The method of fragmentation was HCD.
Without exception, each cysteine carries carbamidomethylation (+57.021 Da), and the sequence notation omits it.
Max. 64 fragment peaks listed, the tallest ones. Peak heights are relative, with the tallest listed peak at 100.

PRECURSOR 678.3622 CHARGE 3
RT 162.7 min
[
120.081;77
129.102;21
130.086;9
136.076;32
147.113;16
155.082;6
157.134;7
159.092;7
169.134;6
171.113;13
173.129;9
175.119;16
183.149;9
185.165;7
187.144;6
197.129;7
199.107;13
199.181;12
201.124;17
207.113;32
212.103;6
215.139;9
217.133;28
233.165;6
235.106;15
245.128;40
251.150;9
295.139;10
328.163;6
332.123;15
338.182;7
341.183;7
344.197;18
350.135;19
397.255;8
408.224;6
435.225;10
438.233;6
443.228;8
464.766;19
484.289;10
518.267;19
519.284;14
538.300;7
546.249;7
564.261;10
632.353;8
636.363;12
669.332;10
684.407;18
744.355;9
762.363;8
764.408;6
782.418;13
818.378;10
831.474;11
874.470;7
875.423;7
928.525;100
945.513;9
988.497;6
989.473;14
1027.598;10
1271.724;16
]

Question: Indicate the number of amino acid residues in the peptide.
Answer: The peptide is 18 residues long.

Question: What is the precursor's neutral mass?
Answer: Using (m/z − 1.00728) × 3, the mass is 2032.065 Da.

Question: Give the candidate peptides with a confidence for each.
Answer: FSDITPTPFVPFTVSHLK - 99%

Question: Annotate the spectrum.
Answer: y(8) (928.525) | immonium F (120.081) | int. PF (245.128) | a(2) (207.113) | int. PF-CO (217.133) | y(1)-H2O (129.102) | b(3) (350.135) | y(8)^2 (464.766) | y(6) (684.407) | int. PFV (344.197) | int. TV (201.124) | y(1) (147.113) | y(11) (1271.724) | b(3)-H2O (332.123) | b(2) (235.106) | int. TP-CO (171.113) | int. TP (199.107) | y(11)^2 (636.363) | y(7) (831.474) | y(9) (1027.598) | int. PFTVSH (669.332) | y(4) (484.289) | int. FTVS (435.225) | b(5) (564.261) | y(1)-NH3 (130.086) | int. TV-CO (173.129) | b(7)-H2O (744.355) | int. HL (251.150) | int. IT (215.139) | b(7) (762.363) | int. PTPF (443.228) | y(3) (397.255) | b(5)-H2O (546.249) | int. VP (197.129) | int. SHL (338.182) | int. VP-CO (169.134) | int. IT-CO (187.144)

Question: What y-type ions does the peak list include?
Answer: y1, y3, y4, y6, y7, y8, y9 and y11.

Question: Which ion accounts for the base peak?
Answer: The ion observed at m/z 928.525 is y(8). It represents the last 8 residues (PFTVSHLK), charge 1+.

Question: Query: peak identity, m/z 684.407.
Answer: At m/z 684.407 the ion is y(6), which denotes the last 6 residues (TVSHLK), charge 1+.

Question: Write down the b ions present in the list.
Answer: b2, b3, b5 and b7.